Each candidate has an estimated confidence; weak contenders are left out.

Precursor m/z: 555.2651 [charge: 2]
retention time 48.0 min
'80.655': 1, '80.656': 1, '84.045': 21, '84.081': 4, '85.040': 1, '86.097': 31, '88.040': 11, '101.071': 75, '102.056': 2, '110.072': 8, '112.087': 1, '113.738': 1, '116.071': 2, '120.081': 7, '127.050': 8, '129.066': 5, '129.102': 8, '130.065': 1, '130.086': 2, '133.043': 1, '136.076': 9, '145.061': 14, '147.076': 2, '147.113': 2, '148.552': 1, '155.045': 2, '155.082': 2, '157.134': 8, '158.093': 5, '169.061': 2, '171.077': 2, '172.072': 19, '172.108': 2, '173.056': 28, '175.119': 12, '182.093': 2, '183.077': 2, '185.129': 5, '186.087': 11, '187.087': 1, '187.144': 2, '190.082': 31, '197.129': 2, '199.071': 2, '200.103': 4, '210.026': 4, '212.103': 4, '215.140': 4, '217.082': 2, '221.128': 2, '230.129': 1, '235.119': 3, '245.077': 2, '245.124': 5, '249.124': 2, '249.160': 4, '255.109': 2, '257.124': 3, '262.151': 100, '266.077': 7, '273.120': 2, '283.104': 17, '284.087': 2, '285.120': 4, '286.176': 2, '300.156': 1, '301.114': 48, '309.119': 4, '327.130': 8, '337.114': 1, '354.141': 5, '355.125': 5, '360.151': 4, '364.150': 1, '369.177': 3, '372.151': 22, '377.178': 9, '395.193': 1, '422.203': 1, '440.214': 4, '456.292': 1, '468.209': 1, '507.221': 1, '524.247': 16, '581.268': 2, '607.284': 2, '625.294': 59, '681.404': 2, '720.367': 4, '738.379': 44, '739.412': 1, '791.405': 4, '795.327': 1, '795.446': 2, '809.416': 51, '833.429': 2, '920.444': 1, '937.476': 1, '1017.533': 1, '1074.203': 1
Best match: DGQALTFDSR [firm, 99%]
PTMs: none
Chemical formula: C46H72N14O18
Monoisotopic mass: 1108.5149 Da
Error: +0.7 ppm
Peak labels: 262.151 (y2) | 101.071 (imm Q) | 625.294 (y5) | 809.416 (y7) | 301.114 (b3) | 738.379 (y6) | 86.097 (imm L/I) | 173.056 (b2) | 372.151 (b4) | 84.045 (imm Q-NH3) | 283.104 (b3-H2O) | 524.247 (y4) | 145.061 (a2) | 175.119 (y1) | 88.040 (a1) | 186.087 (int GQ) | 377.178 (y3) | 157.134 (int AL-CO) | 120.081 (imm F) | 354.141 (b4-H2O) | 185.129 (int AL) | 245.124 (y2-NH3) | 355.125 (b4-NH3) | 158.093 (y1-NH3) | 791.405 (y7-H2O) | 360.151 (y3-NH3) | 720.367 (y6-H2O) | 200.103 (int QA) | 215.140 (int LT) | 257.124 (int GQA) | 172.108 (int QA-CO) | 155.045 (b2-H2O) | 607.284 (y5-H2O) | 197.129 (int LT-H2O) | 286.176 (int ALT) | 187.144 (int LT-CO) | 249.124 (int TF) | 284.087 (b3-NH3) | 273.120 (a3) | 221.128 (int TF-CO) | 937.476 (y8) | 112.087 (imm R-NH3) | 364.150 (int TFD) | 507.221 (y4-NH3) | 468.209 (b5-NH3) | 920.444 (y8-NH3)

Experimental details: Cleaved with trypsin. Acquired on Q Exactive.